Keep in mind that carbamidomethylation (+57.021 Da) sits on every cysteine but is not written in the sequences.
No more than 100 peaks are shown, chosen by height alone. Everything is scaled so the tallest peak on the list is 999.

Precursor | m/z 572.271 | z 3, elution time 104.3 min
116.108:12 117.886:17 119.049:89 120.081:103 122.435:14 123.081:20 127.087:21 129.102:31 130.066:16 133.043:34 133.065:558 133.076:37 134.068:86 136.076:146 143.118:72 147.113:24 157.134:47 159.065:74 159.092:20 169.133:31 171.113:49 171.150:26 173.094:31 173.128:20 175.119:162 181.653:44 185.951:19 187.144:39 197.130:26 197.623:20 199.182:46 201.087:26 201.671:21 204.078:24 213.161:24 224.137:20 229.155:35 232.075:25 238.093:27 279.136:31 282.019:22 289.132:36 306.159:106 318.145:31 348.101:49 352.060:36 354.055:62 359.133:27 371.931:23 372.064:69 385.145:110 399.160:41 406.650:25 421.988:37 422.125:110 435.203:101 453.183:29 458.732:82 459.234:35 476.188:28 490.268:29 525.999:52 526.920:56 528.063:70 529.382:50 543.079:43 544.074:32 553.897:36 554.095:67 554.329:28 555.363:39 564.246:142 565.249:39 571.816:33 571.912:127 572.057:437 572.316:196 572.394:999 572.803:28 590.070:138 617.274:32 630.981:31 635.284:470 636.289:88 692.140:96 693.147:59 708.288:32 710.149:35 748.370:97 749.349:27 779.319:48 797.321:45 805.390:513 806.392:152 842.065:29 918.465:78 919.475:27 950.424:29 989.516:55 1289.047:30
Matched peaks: [(175.119, "y1"), (306.159, "y2"), (435.203, "y3"), (564.246, "y4"), (635.284, "y5"), (318.145, "y5^2+"), (748.370, "y6"), (805.390, "y7"), (918.465, "y8"), (989.516, "y9"), (453.183, "b4"), (797.321, "b7"), (289.132, "y2-NH3"), (617.274, "y5-H2O"), (708.288, "b6-H2O"), (779.319, "b7-H2O"), (133.043, "immonium C(cam)"), (136.076, "immonium Y"), (565.249, "y4 iso1"), (636.289, "y5 iso1"), (806.392, "y7 iso1"), (919.475, "y8 iso1")]
Suggested sequence: YGMTLCALGIAEEMR
ID confidence: 99%
Modifications: only the fixed ones
Chemical formula: C72H119N19O23S3
Share of listed intensity explained: 31%
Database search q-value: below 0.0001
Protein's organism: Mycobacterium tuberculosis
Order not fixed by the main ion series: Y1-T4, L5-C6

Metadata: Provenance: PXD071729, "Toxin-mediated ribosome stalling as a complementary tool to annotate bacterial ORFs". Sample species: Mycobacterium tuberculosis H37Rv. For digestion, trypsin was used. The peptides were measured on Orbitrap Eclipse.